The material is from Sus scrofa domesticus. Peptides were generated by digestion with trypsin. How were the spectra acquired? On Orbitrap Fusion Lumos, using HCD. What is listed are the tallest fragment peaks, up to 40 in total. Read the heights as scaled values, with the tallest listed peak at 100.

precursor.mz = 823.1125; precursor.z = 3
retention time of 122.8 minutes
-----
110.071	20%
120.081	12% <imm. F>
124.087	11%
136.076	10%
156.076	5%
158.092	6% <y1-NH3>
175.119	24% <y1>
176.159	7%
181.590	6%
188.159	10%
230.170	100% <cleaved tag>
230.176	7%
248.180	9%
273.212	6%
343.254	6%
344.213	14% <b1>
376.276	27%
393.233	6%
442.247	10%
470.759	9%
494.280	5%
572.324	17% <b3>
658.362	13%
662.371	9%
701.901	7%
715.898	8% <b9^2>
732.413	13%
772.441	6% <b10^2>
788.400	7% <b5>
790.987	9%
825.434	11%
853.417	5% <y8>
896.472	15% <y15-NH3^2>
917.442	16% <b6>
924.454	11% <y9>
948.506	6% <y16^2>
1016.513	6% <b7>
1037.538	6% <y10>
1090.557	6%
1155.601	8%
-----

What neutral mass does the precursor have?
In daltons, 2466.316, from (m/z − 1.00728) × 3.

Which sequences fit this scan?
[TMT6plex]-NIDSEEVGK[TMT6plex]IASNSATAFR (firm, 99%)

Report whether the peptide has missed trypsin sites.
Cleavage was missed after K9, for a total of 1.

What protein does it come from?
Collagen alpha-3(VI) chain (COL6A3, A0A8D0XST9), residues 1779 to 1797 (shared; other genes: 88).